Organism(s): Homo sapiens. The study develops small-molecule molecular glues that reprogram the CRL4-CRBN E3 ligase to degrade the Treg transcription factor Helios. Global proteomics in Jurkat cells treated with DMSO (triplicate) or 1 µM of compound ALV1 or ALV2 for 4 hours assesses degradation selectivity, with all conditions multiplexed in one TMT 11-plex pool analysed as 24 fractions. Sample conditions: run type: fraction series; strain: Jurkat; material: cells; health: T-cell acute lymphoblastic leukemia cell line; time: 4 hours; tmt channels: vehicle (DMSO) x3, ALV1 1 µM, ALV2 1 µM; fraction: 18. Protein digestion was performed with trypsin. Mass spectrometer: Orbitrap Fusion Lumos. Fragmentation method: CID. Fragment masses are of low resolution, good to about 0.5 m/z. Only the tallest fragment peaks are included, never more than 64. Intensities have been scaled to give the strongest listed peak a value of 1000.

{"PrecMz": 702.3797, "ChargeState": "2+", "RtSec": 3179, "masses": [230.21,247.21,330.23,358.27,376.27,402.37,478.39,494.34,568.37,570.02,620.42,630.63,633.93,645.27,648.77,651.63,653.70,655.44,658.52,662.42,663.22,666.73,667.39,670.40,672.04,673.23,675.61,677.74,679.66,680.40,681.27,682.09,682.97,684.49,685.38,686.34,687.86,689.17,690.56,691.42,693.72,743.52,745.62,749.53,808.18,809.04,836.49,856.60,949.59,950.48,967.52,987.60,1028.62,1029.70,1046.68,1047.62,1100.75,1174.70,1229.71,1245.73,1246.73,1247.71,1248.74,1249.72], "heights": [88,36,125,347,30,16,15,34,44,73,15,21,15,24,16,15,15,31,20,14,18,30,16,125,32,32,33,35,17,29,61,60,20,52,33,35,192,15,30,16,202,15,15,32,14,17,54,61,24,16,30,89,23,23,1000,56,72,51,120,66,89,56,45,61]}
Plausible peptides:
* (tmt)-QPLSSNMIER, 99%
Modified residues: a TMT 6/10/11-plex tag on the N-terminus
Bond coverage: 8 of 9
Taxon: Homo sapiens
Identified fragments:
* 749.53 = y6
* 836.49 = y7
* 949.59 = y8
* 1046.68 = y9
* 358.27 = b1
* 568.37 = b3
* 655.44 = b4
* 856.60 = b6
* 987.60 = b7
* 1100.75 = b8
* 1229.71 = b9
* 1028.62 = y9-H2O
* 330.23 = a1
* 693.72 = precursor-H2O²⁺
* 950.48 = y8 M+1
* 1047.62 = y9 M+1